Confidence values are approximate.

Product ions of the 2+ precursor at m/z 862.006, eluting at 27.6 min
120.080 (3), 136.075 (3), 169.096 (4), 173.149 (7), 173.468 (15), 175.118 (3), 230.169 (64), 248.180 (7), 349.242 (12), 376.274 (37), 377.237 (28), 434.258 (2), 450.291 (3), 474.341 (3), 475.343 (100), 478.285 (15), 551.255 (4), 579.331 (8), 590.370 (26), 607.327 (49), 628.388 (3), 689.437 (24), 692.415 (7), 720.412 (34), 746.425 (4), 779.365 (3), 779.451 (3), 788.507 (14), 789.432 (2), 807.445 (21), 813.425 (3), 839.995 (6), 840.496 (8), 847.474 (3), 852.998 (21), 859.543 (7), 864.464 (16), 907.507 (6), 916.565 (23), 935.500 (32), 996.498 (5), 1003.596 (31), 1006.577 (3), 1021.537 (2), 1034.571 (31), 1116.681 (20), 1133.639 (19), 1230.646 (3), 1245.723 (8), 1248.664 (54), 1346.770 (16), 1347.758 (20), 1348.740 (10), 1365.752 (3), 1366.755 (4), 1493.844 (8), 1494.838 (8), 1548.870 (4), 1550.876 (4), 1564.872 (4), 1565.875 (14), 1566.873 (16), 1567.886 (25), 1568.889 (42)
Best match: (+229.16)-FTELSGAVVDVK(+229.16)
Probability: 0.99
PTMs: a TMT 6/10/11-plex tag on the N-terminus and a TMT 6/10/11-plex tag on K12
Formula: C73[13C]8H133N15[15N]2O23
Monoisotopic mass: 1721.9969 Da
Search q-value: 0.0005
Protein: ATP-dependent RNA helicase (CTHT_0033080, G0S5I5)
Position in protein: 481-492
Taxon: Chaetomium thermophilum
Residues the ladder does not order: none
Annotated peaks: 376.27 (y1); 475.34 (y2); 590.37 (y3); 689.44 (y4); 788.51 (y5); 859.54 (y6); 916.57 (y7); 1003.60 (y8); 1116.68 (y9); 1245.72 (y10); 1346.77 (y11); 377.24 (b1); 478.29 (b2); 607.33 (b3); 720.41 (b4); 807.45 (b5); 864.46 (b6); 935.50 (b7); 1034.57 (b8); 1133.64 (b9); 1248.66 (b10); 789.43 (b5-H2O); 1230.65 (b10-H2O); 349.24 (a1); 450.29 (a2); 579.33 (a3); 692.42 (a4); 779.45 (a5); 907.51 (a7); 1006.58 (a8); 853.00 (p-H2O^2+); 120.08 (F immonium); 230.17 (tag ion)

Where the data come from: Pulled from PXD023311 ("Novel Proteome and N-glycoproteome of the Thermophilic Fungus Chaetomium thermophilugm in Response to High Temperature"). Organism of origin: Thermochaetoides thermophila. The sample: strain: CGMCC 3.17990; material: mycelium; medium: CCM medium; time: 3 days growth; temperature: 30, 50 and 55 °C mixed in one TMT set; fraction: 5. Protein digestion was performed with trypsin. These are HCD spectra acquired on Q Exactive Plus.